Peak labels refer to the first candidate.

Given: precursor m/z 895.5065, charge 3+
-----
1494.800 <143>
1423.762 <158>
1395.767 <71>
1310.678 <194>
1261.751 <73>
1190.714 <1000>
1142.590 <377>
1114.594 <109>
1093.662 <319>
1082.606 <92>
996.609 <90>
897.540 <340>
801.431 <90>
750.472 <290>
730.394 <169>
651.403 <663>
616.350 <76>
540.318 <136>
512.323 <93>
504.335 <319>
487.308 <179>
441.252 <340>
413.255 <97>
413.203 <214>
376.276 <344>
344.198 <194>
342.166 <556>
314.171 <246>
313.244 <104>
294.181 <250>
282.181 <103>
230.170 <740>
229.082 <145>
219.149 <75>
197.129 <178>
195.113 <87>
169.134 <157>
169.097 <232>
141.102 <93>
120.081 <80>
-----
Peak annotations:
120.081,F immonium
141.102,PA-CO internal
169.097,PA internal
169.134,PV-CO internal
195.113,PP internal
197.129,PV internal
229.082,b2
230.170,tag ion
282.181,PAI internal
294.181,PPV internal
314.171,a3
342.166,b3
344.198,PVF internal
376.276,y1
413.203,b4
441.252,PPVF internal
487.308,y2-NH3
504.335,y2
540.318,PPVFV internal
616.350,EEK[+229.1629] internal
651.403,y3
730.394,NEEK[+229.1629] internal
750.472,y4
897.540,y5
996.609,y6
1093.662,y7
1114.594,a8
1142.590,b8
1190.714,y8
1261.751,y9
1310.678,b10
1395.767,a11
1423.762,b11
1494.800,b12
First choice: [+42.0106]-ADLANEEK[+229.1629]PAIAPPVFVFQK[+229.1629] (99%)
Theoretical neutral mass: 2683.4991 Da; Precursor error: -0.5 ppm; Matched intensity: 94%; From protein: Ran-binding protein 3 (RANBP3, Q9H6Z4); Organism: Homo sapiens; Precursor neutral mass: 2683.498 Da; Order taken from the database: A1-D2, N5-K8, P9-A10

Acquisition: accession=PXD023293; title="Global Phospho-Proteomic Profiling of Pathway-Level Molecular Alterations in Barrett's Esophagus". The analysed material came from Homo sapiens. Pilot study mapping proteome and phosphoproteome changes in Barrett's esophagus lesions versus paired adjacent normal squamous tissue and biopsies from non-Barrett's patients. Two cohorts of ten biopsies each (discovery, deeply fractionated; validation, shallow) were TMT-multiplexed, with phosphopeptide enrichment. Sample conditions: material: esophageal biopsy; multiplexed: Barrett's esophagus, paired adjacent normal and non-Barrett's control biopsies. Enzyme used for proteolysis: trypsin. Note that the instrument was Q Exactive HF-X. Multiply charged fragments may be listed at their singly charged m/z, since the data were charge-deconvoluted.